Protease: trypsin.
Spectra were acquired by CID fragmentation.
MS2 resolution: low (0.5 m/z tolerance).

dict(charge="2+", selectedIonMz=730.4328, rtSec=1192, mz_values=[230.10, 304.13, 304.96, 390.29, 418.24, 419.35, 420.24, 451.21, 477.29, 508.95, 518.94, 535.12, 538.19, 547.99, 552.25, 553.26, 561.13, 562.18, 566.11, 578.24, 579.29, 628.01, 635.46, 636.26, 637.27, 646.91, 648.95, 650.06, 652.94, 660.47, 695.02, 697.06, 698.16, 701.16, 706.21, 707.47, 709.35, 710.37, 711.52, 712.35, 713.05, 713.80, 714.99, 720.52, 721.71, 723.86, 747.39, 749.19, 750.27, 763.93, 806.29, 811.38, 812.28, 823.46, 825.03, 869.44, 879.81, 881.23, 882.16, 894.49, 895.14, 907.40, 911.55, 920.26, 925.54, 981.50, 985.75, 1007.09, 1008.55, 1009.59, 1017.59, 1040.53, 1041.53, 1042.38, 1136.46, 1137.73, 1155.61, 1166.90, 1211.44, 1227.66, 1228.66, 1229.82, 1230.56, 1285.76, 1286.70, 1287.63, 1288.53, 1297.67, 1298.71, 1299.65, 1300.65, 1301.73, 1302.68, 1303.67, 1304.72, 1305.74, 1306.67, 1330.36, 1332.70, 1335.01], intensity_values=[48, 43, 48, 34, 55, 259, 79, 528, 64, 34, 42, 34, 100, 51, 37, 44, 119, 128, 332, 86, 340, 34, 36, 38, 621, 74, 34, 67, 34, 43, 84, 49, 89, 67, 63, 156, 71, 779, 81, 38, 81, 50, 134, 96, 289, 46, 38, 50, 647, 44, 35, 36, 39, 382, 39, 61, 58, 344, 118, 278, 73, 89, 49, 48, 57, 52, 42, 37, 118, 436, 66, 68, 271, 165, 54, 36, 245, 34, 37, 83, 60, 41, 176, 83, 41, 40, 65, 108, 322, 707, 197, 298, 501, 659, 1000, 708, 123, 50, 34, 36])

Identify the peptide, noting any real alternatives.
(itraq8)-NFAIMQK(itraq8)
Confidence: 99%

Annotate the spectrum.
b1+ (419.35), b1+ iso1 (420.24), y1+ (451.21), a2+ (538.19), y2-NH3+ (562.18), b2+ (566.11), y2+ (579.29), b3+ (637.27), y3+ (710.37), y3+ iso1 (711.52), b4+ (750.27), y4+ (823.46), y5+ (894.49), a6+ (981.50), b6+ (1009.59), y6+ (1041.53), y6+ iso1 (1042.38)

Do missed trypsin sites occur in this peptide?
Missed cleavages: none.

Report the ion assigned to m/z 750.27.
The ion b4+ gives the peak at m/z 750.27; it corresponds to the first 4 residues (NFAI), charge 1+.

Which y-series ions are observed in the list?
y1, y2, y3, y4, y5 and y6.